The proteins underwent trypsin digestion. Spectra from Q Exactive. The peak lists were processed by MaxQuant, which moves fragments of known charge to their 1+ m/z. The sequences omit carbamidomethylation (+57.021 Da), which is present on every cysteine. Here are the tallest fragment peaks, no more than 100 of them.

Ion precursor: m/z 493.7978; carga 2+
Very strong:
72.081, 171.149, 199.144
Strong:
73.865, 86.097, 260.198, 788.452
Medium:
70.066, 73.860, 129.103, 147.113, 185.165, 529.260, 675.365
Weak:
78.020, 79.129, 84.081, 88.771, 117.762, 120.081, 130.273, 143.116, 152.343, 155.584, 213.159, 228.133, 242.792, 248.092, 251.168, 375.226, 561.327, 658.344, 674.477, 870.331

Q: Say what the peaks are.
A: 147.113 (y1), 260.198 (y2), 375.226 (y3), 561.327 (y5), 675.365 (y6), 788.452 (y7), 199.144 (b2), 129.103 (y1-H2O), 658.344 (y6-NH3), 171.149 (a2), 185.165 (int VL-CO), 213.159 (int VL), 228.133 (int LN), 72.081 (immonium V), 84.081 (immonium K-NH3), 86.097 (immonium L/I)

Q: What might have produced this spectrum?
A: VVLNSVDIK
Confidence: very strong

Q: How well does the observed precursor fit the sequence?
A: Referenced to the computed m/z of 493.7977, the error is +0.3 ppm.

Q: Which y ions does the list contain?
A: y1, y2, y3, y5, y6 and y7.